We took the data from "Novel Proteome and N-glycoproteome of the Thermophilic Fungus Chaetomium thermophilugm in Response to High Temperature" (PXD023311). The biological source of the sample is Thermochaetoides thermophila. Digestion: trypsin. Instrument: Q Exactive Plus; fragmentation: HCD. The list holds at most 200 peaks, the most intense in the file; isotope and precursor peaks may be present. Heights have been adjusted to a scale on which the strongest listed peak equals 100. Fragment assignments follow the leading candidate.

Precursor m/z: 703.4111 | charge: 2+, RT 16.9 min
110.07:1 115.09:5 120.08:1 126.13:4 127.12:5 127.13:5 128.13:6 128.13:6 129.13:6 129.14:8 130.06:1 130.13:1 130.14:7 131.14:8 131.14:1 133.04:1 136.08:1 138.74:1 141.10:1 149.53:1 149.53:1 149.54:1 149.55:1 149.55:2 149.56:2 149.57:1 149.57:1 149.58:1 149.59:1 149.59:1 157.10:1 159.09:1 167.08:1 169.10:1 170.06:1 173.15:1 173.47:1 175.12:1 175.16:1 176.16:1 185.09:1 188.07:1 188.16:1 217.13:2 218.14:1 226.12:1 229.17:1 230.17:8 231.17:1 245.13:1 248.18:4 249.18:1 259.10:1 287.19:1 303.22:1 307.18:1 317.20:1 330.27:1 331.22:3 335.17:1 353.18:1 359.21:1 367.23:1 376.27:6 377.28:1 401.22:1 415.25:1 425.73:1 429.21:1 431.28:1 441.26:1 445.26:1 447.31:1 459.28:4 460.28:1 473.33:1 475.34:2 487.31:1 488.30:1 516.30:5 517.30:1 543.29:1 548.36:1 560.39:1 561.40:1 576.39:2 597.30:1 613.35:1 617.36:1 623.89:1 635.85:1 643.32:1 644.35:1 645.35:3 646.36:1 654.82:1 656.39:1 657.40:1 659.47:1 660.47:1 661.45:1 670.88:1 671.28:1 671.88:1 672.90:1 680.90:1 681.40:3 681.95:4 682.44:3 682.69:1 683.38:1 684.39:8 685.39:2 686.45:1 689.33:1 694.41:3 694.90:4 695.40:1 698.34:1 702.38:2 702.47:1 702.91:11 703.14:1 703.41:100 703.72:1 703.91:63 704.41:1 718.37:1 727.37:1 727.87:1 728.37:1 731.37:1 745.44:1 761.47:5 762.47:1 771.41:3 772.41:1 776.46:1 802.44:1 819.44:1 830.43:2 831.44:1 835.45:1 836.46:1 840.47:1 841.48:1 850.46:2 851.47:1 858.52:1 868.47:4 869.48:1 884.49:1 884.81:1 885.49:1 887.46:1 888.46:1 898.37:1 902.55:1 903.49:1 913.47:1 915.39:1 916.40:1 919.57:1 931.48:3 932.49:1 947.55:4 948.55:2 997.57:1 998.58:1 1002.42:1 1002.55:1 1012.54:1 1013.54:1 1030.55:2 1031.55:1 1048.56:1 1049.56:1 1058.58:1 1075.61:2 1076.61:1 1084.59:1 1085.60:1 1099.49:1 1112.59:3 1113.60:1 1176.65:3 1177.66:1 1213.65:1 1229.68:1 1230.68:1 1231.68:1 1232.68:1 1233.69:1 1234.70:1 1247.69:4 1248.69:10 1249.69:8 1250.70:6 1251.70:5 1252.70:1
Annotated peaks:
y1+ +K(tmt)	376.27
y2+ +V	475.34
y3+ +T	576.39
y5+ +GQ	761.47
y6+ +W	947.55
y7+ +Q	1075.61
b1+ +(tmt)-T	331.22
b2+ +Q	459.28
b3+ +W	645.35
b5+ +GQ	830.43
b6+ +T	931.48
b7+ +V	1030.55
y7-NH3+	1058.58
b2-H2O+	441.26
b6-H2O+	913.47
b7-H2O+	1012.54
a1+	303.22
a2+	431.28
a3+	617.36
a5+	802.44
a6+	903.49
a7+	1002.55
precursor-H2O++	694.41
precursor-NH3++	694.90
precursor++	703.41
imm. W	159.09
tag ion	230.17
tag reporter	126.13
tag reporter	127.12
tag reporter	127.13
tag reporter	128.13
tag reporter	128.13
tag reporter	129.13
tag reporter	129.14
tag reporter	130.13
tag reporter	130.14
tag reporter	131.14
tag reporter	131.14
tag ion 13C	231.17
y1+ 13C	377.28
b2+ 13C	460.28
b3+ 13C	646.36
precursor-NH3++ 13C	695.40
precursor++ 13C	703.91
y5+ 13C	762.47
b5+ 13C	831.44
b6+ 13C	932.49
y6+ 13C	948.55
b7-H2O+ 13C	1013.54
b7+ 13C	1031.55
y7+ 13C	1076.61
Candidate: (tmt)-TQWGQTVK(tmt), 99%
Modifications: a TMT 6/10/11-plex tag on the N-terminus and a TMT 6/10/11-plex tag on K8
Molecular formula: C58[13C]8H106N14[15N]2O17
Monoisotopic mass: 1404.8131 Da
Precursor error: -3.9 ppm
Bond coverage: 6 of 7
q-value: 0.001
Protein's organism: Chaetomium thermophilum
Residues whose order the peaks leave open: G4-Q5